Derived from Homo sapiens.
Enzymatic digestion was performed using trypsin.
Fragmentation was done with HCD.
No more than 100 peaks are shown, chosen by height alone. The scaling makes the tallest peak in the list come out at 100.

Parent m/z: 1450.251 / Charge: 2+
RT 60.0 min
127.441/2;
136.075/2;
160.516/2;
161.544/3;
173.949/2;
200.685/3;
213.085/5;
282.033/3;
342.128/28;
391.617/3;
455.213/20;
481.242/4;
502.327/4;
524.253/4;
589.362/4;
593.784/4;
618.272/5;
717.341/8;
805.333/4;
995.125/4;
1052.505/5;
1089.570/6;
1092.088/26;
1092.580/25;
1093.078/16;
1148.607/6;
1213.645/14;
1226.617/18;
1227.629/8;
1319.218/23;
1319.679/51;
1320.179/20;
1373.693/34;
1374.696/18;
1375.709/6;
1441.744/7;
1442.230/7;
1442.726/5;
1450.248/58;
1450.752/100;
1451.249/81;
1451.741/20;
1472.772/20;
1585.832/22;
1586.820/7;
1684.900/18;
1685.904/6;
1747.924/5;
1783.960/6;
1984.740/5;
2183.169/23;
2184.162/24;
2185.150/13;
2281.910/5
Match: VYPDELPNTSVVIVFHNEAWSTLLR
Certainty: probable, 90%
Elemental formula: C134H203N33O39
Monoisotopic mass: 2898.4916 Da
Explained intensity: 72%
Backbone bonds with an ion: 11 of 24
Taxon: Homo sapiens
Precursor neutral mass: 2898.487 Da
Residues whose order the peaks leave open: V1-E5, P7-S10, N17-W20, T22-R25
Peak identities:
| m/z | ion |
|---|---|
| 1450.752 | precursor^2+i |
| 1451.249 | precursor^2+2i |
| 1450.248 | precursor^2 |
| 1373.693 | y11 |
| 342.128 | int. PDE |
| 1092.088 | y19^2 |
| 2184.162 | y19+i |
| 2183.169 | y19 |
| 1585.832 | y13 |
| 1451.741 | precursor^2+3i |
| 1472.772 | y12 |
| 455.213 | int. PDEL |
| 1226.617 | y10 |
| 1374.696 | y11+i |
| 1684.900 | y14 |
| 2185.150 | y19+2i |
| 1227.629 | y10+i |
| 717.341 | b6 |
| 1441.744 | precursor-17^2 |
| 1148.607 | y20^2 |
| 1685.904 | y14+i |
| 1375.709 | y11+2i |
| 1089.570 | y9 |
| 1783.960 | y15 |
| 213.085 | int. PD |
| 589.362 | y5 |
| 502.327 | y4 |
| 136.075 | immonium Y |